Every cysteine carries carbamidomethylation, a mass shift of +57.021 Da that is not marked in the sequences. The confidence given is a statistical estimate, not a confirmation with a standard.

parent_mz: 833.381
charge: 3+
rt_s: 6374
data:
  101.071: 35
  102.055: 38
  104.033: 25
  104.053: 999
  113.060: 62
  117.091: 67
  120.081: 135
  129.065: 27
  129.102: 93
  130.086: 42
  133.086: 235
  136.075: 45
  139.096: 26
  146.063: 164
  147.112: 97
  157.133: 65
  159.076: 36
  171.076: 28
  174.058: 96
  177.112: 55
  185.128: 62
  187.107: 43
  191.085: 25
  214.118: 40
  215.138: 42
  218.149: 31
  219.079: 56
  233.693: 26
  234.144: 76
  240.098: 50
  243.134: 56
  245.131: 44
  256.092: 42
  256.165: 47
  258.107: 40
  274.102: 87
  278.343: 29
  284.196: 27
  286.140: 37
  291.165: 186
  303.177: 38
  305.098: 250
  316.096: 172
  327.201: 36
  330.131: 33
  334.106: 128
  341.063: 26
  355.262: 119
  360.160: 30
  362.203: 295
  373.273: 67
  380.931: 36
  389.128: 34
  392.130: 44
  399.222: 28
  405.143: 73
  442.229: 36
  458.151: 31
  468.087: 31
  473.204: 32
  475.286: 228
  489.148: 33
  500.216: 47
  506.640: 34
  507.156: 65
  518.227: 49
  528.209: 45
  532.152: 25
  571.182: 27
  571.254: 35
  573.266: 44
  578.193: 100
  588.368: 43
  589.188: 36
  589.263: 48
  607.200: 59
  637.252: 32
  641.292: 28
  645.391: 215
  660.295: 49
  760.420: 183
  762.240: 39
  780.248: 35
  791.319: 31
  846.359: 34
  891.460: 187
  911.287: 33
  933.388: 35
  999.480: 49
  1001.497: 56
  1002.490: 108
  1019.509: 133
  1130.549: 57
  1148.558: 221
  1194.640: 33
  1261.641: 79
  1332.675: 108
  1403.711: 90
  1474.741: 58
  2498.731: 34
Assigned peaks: y1 +K = 147.112 | y2 +S = 234.144 | y3 +G = 291.165 | y4 +A = 362.203 | y5 +I = 475.286 | y6 +I = 588.368 | y7 +G = 645.391 | y8 +D = 760.420 | y9 +M = 891.460 | y10 +Q = 1019.509 | y11 +E = 1148.558 | y12 +L = 1261.641 | y13 +A = 1332.675 | y14 +A = 1403.711 | y15 +A = 1474.741 | b1 +(ac)-M = 174.058 | b2 +M = 305.098 | b3 +S = 392.130 | b4 +D = 507.156 | b5 +A = 578.193 | b7 +SD = 780.248 | b8 +M = 911.287 | y1-H2O = 129.102 | y1-NH3 = 130.086 | y10-H2O = 1001.497 | y10-NH3 = 1002.490 | y11-H2O = 1130.549 | b4-H2O = 489.148 | b7-H2O = 762.240 | a1 = 146.063 | AG internal = 129.065 | LA-CO internal = 157.133 | AS internal = 159.076 | LA internal = 185.128 | MS-CO internal = 191.085 | AAA internal = 214.118 | LE-CO internal = 215.138 | MS internal = 219.079 | EQ-H2O internal = 240.098 | LE internal = 243.134 | ML internal = 245.131 | SDA-H2O internal = 256.092 | LAA internal = 256.165 | EQ internal = 258.107 | SDA internal = 274.102 | GII internal = 284.196 | DGI internal = 286.140 | MSD-H2O internal = 316.096 | LAAA internal = 327.201 | MSD internal = 334.106 | DML internal = 360.160 | DASD internal = 389.128 | DGII internal = 399.222 | MSDA internal = 405.143 | ALEQ internal = 442.229 | immonium Q = 101.071 | immonium E = 102.055 | immonium M = 104.053
Suggested sequence: (ac)-MMSDASDMLAAALEQMDGIIAGSK (very high)
Calculated mass: 2497.1209 Da | Share of listed intensity explained: 74% | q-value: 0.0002 | Protein's organism: Mus musculus | Measured neutral mass: 2497.121 Da | Order not fixed by the main ion series: S6-D7

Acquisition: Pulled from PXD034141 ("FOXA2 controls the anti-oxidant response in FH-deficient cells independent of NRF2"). In terms of species, the sample is from Mus musculus. Sample conditions: strain: Fh1-/- clone 1 cell line; material: cells; genotype: Fh1 knockout; time: 48 hours culture; extract: RIME immunoprecipitation, on-bead tryptic digest. Cleaved with trypsin. Mass spectrometer: Q Exactive HF. Fragmentation method: HCD.